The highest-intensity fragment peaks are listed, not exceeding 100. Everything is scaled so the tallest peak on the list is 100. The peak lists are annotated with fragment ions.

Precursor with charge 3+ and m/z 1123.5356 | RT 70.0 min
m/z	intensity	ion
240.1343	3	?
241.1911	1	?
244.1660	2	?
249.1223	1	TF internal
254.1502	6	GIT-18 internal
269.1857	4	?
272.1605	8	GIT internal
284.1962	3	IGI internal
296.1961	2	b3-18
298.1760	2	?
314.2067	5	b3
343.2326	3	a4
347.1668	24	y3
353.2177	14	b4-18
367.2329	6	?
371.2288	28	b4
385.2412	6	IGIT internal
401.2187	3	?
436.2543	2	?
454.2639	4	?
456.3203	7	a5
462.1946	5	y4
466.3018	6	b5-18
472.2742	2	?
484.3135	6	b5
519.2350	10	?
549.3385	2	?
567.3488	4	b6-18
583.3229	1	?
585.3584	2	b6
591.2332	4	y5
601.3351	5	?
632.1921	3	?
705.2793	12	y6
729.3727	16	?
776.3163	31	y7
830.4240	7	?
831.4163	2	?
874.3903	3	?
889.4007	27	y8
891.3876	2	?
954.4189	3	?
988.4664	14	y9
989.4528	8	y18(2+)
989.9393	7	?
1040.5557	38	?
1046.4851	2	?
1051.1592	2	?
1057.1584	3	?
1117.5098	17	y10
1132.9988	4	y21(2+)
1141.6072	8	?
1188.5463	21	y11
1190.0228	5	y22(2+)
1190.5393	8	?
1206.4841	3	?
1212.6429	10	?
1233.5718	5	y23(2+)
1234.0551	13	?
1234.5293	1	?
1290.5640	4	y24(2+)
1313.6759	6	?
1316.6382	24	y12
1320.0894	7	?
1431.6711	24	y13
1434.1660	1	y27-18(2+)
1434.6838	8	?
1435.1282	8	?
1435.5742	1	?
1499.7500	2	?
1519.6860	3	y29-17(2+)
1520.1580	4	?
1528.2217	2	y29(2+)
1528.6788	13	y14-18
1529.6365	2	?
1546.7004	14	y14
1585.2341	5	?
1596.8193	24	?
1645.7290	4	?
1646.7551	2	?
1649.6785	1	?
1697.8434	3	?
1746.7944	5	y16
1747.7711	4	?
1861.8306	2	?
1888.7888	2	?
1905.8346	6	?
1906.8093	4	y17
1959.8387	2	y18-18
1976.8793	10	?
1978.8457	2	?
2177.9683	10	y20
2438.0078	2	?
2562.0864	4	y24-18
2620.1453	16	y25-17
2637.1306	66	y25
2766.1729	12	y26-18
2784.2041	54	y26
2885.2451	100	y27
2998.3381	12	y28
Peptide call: TVIGITFGNSNSSIAC(cam)TVDDKAEVIANEDGDR (firm, 99%)
Mods: carbamidomethylation on C16
Molecular formula: C139H226N40O55S
Theoretical neutral mass: 3367.5838 Da
Precursor error: +0.3 ppm
Backbone bonds with an ion: 25 of 31
Protein match: Ribosome-associated complex subunit SSZ1 (SMACR_01370, A0A8S8ZW18)
Protein positions: 14-45
Observed mass: 3367.585 Da
Stretches of unproven order: T1-I3, S13-I14, T17-V18, G30-R32

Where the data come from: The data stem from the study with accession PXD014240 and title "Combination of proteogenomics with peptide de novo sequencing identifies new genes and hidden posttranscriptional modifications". The sample is from Sordaria macrospora. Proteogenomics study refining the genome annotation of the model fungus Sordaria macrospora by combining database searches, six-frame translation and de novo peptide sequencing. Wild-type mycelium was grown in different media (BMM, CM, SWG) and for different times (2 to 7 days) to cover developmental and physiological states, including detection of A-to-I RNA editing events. Conditions of this sample: strain: R19027 (wild type); genotype: wild type; genome: PRJNA391581; material: mycelium; time: 7 days; medium: BMM liquid medium; method: trypsin digestion, pH 8. Proteins were digested with trypsin.